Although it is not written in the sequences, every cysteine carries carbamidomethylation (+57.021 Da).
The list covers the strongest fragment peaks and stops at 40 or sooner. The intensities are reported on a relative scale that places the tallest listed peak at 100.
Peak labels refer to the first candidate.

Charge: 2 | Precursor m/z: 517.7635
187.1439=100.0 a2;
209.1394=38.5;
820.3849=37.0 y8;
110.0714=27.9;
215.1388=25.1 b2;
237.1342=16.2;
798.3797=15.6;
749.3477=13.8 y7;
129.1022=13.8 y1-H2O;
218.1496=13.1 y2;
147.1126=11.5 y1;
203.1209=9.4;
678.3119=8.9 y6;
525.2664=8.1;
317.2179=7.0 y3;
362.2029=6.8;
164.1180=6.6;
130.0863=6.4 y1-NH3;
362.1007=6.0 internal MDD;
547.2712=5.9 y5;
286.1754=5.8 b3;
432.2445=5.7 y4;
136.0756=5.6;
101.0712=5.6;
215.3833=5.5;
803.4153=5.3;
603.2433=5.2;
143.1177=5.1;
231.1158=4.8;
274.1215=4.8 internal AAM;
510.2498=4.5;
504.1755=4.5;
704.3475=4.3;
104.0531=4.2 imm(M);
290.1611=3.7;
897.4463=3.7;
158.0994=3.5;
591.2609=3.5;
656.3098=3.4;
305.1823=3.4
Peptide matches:
1) TLAAMDDVAK 0.99
Modified residues: none | Chemical formula: C43H75N11O16S | Bonds covered: 8 of 9 | Neutral mass: 1033.512 Da

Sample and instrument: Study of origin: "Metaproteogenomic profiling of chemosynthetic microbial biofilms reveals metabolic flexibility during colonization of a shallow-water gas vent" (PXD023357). Sample conditions: organism: microbial mat metagenome (Epsilon- and Gammaproteobacteria); material: filamentous microbial biofilm; setting: shallow-water marine gas vent, about 3 m depth; extract: total protein, Laemmli buffer and urea, in-gel trypsin digest; method: label-free nanoLC-MS/MS, C18, Q Exactive HF, data-dependent acquisition. enzyme=trypsin.